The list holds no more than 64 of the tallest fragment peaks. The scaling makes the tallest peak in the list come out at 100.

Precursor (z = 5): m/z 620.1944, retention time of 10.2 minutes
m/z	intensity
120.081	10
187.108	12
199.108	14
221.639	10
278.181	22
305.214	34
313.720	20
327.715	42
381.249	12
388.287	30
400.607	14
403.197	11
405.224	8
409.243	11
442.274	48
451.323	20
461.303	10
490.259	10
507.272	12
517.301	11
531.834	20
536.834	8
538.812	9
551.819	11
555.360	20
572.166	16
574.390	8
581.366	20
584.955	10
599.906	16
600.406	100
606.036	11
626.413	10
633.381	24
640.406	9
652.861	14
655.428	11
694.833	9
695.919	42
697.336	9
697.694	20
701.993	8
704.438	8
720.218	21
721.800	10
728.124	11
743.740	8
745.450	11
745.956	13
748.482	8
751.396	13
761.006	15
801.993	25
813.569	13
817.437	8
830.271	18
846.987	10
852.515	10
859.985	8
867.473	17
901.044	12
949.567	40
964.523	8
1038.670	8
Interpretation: [TMTpro]-HIVLK[TMTpro]PPTIVTQVIEVNK[TMTpro]R
Certainty: firm, 99%
Monoisotopic mass: 3095.9368 Da | Mass error: -0.4 ppm | Explained intensity: 51% | Backbone bonds with an ion: 12 of 18 | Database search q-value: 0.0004 | Protein match: Collagen alpha-3(VI) chain (COL6A3, P12111) | Protein positions: 426-444 | Species: Homo sapiens | Precursor neutral mass: 3095.936 Da | Residues whose order the peaks leave open: L4-K5, T11-Q12, E15-R19
Annotation: internal-PT at 199.108, b1^2 at 221.639, b2^2 at 278.181, cleaved tag at 305.214, b3^2 at 327.715, b5^3 at 400.607, internal-PPTI at 409.243, b1 at 442.274, y6^2 at 531.834, b2 at 555.360, y7^2 at 581.366, b5^2 at 600.406, y14^3 at 633.381, y9^2 at 695.919, y3-NH3 at 704.438, y10^2 at 745.450, y10^2 13C at 745.956, y11^2 at 801.993, y12^2 at 852.515, y13^2 at 901.044, y5 at 949.567

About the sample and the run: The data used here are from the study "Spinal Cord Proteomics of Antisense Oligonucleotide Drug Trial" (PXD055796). Material from Homo sapiens was analysed. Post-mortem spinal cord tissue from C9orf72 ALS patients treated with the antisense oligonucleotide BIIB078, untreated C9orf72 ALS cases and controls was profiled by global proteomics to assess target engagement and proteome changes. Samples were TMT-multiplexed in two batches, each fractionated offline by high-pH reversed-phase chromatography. The digestion used trypsin. Data were collected with HCD fragmentation on Orbitrap Astral.